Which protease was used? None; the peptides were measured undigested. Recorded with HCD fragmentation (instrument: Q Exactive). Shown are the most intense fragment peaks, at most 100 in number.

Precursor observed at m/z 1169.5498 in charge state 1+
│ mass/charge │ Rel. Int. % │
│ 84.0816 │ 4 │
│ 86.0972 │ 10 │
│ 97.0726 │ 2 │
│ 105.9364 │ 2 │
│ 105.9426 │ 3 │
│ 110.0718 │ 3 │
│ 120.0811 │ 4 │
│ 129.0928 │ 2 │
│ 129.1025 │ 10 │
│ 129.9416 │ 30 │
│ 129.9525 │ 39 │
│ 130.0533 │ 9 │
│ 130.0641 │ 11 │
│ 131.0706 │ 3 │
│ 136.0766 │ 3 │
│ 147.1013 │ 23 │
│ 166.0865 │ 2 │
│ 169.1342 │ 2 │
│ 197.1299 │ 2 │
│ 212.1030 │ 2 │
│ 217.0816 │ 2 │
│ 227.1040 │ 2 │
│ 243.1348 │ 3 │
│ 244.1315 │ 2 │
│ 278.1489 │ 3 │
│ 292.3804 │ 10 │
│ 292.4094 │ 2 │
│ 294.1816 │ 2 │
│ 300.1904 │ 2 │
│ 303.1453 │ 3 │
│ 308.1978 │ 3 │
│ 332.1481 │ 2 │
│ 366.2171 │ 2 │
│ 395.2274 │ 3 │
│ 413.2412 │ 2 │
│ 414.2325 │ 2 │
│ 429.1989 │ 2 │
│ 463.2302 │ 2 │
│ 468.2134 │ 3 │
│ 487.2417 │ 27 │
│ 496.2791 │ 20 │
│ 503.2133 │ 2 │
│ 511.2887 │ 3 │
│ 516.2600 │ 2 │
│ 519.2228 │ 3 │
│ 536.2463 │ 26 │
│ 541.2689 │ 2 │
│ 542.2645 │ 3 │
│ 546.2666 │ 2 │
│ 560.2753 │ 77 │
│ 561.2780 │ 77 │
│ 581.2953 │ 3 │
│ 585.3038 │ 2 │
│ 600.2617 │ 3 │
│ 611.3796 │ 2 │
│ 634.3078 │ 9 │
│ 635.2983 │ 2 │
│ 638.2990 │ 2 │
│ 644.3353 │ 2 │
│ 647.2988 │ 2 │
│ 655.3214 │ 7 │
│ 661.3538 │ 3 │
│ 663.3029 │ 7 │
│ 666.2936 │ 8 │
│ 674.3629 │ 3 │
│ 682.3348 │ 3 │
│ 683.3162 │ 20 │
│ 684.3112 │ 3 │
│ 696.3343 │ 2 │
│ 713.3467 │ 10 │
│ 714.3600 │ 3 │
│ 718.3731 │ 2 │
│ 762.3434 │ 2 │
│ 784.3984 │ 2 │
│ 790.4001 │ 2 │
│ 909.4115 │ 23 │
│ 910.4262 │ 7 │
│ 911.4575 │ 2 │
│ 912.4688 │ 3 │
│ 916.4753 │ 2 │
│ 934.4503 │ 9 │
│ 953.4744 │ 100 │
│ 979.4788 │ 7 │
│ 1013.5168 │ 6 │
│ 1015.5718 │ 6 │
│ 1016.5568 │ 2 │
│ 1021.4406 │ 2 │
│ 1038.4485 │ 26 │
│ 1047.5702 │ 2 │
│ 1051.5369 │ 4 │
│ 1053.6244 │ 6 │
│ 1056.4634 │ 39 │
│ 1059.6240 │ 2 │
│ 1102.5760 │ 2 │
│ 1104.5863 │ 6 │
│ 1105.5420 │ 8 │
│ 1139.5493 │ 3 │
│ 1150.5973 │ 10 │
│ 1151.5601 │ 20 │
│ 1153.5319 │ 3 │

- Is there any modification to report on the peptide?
  No, nothing to report.

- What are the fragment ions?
  - imm L/I, 86.0972
- imm F, 120.0811
- imm Y, 136.0766
- b2, 217.0816
- y2-H2O, 243.1348
- y4, 487.2417
- int(FPEE), 503.2133
- b4-NH3, 519.2228
- b4, 536.2463
- y5, 634.3078
- a5, 655.3214
- b5-NH3, 666.2936
- b5, 683.3162
- y6, 790.4001
- b7, 909.4115
- y7, 953.4744
- b8, 1038.4485

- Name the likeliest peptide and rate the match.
  #1 SEYRFPEEL - 99%